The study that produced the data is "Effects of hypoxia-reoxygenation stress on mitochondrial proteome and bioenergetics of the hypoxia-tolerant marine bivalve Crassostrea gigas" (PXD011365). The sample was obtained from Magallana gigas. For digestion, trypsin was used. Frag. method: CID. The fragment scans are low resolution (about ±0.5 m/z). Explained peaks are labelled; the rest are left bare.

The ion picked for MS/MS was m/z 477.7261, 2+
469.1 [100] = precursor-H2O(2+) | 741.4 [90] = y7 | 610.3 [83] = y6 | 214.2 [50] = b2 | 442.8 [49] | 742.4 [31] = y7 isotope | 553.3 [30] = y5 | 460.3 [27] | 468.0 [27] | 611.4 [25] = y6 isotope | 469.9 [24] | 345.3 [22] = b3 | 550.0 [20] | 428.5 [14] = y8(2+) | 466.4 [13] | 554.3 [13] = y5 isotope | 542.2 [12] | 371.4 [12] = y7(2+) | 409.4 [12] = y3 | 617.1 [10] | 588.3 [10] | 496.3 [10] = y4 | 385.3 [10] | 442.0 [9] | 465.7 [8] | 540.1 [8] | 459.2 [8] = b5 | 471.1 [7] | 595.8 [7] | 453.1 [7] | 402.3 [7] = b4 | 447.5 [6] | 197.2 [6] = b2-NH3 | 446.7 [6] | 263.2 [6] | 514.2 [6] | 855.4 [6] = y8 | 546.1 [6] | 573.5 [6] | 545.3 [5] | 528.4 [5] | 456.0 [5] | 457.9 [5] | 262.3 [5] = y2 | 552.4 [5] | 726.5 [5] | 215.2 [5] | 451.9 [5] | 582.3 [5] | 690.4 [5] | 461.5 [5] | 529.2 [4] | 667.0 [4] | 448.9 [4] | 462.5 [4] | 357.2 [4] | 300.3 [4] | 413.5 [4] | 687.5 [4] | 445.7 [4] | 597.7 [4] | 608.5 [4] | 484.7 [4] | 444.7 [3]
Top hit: VNMGGSFSR [very strong, 99%]
Molecular formula: C39H63N13O13S
Cleavages seen: 7 of 8
Observed mass: 953.438 Da
Residues the ladder does not order: S8-R9